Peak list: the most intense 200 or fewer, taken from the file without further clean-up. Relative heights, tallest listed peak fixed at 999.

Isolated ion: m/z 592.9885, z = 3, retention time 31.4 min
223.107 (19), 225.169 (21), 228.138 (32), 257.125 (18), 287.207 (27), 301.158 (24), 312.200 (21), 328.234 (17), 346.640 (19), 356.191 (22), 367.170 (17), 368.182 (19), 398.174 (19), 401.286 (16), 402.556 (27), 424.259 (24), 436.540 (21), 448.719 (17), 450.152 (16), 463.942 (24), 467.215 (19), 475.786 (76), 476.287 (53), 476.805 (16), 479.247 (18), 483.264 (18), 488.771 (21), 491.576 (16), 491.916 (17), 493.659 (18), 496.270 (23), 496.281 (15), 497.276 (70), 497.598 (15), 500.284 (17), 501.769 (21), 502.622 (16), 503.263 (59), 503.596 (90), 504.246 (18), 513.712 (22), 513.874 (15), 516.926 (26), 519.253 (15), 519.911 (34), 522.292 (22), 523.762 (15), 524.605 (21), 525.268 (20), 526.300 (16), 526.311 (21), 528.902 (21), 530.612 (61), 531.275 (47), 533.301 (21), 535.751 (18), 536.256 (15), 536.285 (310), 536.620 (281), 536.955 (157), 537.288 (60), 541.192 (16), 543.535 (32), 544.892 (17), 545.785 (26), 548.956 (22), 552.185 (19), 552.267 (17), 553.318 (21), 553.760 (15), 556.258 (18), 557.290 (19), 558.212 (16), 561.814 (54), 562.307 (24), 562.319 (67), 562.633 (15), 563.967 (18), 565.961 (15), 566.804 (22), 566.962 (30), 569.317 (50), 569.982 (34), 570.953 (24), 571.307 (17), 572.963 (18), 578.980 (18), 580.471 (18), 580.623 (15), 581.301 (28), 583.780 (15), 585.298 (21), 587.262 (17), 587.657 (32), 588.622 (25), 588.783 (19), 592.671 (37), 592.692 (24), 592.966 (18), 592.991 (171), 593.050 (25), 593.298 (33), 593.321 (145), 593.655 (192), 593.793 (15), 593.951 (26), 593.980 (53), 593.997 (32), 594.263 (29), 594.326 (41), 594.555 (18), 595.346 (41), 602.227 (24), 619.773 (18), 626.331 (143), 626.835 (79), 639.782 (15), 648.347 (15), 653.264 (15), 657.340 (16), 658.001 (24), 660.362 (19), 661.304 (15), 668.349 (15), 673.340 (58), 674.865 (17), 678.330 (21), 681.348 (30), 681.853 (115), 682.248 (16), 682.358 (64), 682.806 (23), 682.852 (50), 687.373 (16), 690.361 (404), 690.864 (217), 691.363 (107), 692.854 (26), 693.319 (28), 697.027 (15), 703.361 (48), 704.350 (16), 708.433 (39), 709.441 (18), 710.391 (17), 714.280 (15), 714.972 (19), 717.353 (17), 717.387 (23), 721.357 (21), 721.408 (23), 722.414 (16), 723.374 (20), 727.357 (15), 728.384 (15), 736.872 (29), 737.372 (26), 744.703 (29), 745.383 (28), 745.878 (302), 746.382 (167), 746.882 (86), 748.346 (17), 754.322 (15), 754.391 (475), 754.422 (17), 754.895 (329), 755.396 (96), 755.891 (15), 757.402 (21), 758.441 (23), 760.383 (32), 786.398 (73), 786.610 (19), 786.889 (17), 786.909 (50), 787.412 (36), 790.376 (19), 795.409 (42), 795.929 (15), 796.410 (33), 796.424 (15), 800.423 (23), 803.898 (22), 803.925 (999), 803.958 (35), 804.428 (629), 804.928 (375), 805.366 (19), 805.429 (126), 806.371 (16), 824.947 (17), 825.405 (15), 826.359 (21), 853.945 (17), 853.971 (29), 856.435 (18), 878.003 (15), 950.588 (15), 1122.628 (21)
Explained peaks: y4 496.27, y5 +V 595.35, y6 +L 708.43, y8++ +NK 475.79, y9++ +D 533.30, y10 +G 1122.63, y10++ 561.81, y11++ +E 626.33, y12++ +Q 690.36, y13++ +Q 754.39, y13+++ 503.26, y14++ +V 803.93, y14+++ 536.29, b5 526.30, y4-NH3 479.25, y12-H2O++ 681.35, y12-NH3++ 681.85, y13-H2O++ 745.38, y13-NH3++ 745.88, y14-NH3++ 795.41, precursor+++ 592.99, int(QQ) 257.13, int(VQQ) 356.19, y8++ 13C 476.29, y13+++ 13C 503.60, y14+++ 13C 536.62, y14+++ 13C2 536.96, y14+++ 13C3 537.29, y10++ 13C 562.32, precursor+++ 13C 593.32, precursor+++ 13C2 593.66, y11++ 13C 626.84, y12-NH3++ 13C 682.36, y12++ 13C 690.86, y12++ 13C2 691.36, y6 13C 709.44, y13-NH3++ 13C 746.38, y13-NH3++ 13C2 746.88, y13++ 13C 754.90, y13++ 13C2 755.40, y13++ 13C3 755.89, y14++ 13C 804.43, y14++ 13C2 804.93, y14++ 13C3 805.43
Rank 1: AVVQQEGDNKLVTTFK - very strong, 99%
Modified residues: none
Monoisotopic mass: 1775.9418 Da
Mass error: +1.1 ppm
Backbone bonds with an ion: 10 of 15
Protein match: Fatty acid-binding protein, liver (FABP1, P80425)
Organism: Bos taurus
Order not shown by the fragments: A1-V2, N9-K10, T13-K16

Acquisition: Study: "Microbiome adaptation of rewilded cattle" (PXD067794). The biological source of the sample is Bos taurus. Experimental condition: material: feces; setting: rewilded free-ranging herd, forest and coastal foraging; extract: microbial cell protein, in-gel tryptic digest. Digestion enzyme: trypsin. Run on timsTOF Pro.